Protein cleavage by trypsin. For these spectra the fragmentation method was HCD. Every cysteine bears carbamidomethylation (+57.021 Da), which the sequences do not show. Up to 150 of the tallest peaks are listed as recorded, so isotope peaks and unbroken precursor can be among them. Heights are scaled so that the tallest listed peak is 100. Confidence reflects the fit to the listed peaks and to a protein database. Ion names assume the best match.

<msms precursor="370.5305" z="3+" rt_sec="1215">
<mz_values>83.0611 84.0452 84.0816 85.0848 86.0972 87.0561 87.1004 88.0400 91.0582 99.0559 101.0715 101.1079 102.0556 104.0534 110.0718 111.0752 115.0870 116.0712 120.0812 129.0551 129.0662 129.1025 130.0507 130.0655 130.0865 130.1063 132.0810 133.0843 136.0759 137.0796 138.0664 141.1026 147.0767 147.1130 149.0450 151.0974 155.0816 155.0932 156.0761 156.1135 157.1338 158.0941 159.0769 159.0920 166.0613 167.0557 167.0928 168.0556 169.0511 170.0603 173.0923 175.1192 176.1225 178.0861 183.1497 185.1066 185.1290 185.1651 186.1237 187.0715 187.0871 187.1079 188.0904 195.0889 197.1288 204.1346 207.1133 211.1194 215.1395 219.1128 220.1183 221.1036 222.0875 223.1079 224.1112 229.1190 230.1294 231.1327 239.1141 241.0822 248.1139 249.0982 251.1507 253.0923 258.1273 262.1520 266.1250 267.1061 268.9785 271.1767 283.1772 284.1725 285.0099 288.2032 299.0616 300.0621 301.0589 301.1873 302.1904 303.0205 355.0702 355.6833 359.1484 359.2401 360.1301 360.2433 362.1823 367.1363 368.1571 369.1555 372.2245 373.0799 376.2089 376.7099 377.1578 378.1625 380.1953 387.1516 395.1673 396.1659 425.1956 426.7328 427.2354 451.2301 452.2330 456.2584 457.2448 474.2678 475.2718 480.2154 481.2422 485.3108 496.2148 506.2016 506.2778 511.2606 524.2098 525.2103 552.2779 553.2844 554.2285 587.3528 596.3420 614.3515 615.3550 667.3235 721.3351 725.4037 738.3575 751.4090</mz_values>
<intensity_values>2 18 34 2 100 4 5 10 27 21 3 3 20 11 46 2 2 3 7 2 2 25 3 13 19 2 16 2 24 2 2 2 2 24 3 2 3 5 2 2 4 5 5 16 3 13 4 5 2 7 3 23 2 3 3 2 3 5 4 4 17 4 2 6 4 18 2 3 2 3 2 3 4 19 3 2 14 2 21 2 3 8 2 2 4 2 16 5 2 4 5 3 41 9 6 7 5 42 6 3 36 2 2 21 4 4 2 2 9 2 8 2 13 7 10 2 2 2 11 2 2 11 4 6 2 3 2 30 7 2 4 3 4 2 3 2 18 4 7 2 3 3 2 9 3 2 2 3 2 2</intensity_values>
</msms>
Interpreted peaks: 147.1130: y(1) | 204.1346: y(2) | 301.1873: y(3) | 151.0974: y(3)(2+) | 372.2245: y(4) | 485.3108: y(5) | 614.3515: y(6) | 751.4090: y(7) | 376.2089: y(7)(2+) | 426.7328: y(8)(2+) | 258.1273: b(2) | 738.3575: b(6) | 129.1025: y(1)-18 | 130.0865: y(1)-17 | 186.1237: y(2)-18 | 187.1079: y(2)-17 | 283.1772: y(3)-18 | 596.3420: y(6)-18 | 511.2606: y(9)-17(2+) | 230.1294: a(2) | 362.1823: int HEL-18 | 368.1571: int THE | 380.1953: int HEL | 425.1956: int WTH | 451.2301: int HELA | 481.2422: int THEL | 84.0452: immonium E-18 | 84.0816: immonium K-17 | 86.0972: immonium L/I | 101.1079: immonium K | 102.0556: immonium E | 110.0718: immonium H | 159.0920: immonium W | 85.0848: immonium K-17 13C | 87.1004: immonium L/I 13C | 111.0752: immonium H 13C | 231.1327: a(2) 13C | 302.1904: y(3) 13C | 376.7099: y(7)(2+) 13C | 427.2354: y(8)(2+) 13C | 452.2330: int HELA 13C | 615.3550: y(6) 13C
Proposed sequence: AWTHELAPGK, 0.98
PTMs: none | Formula: C51H76N14O14 | Calculated mass: 1108.5665 Da | Mass error: +2.8 ppm | Share of listed intensity explained: 43% | Bonds covered: 8 of 9 | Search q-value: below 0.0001 | Neutral mass: 1108.570 Da | Stretches of unproven order: A1-W2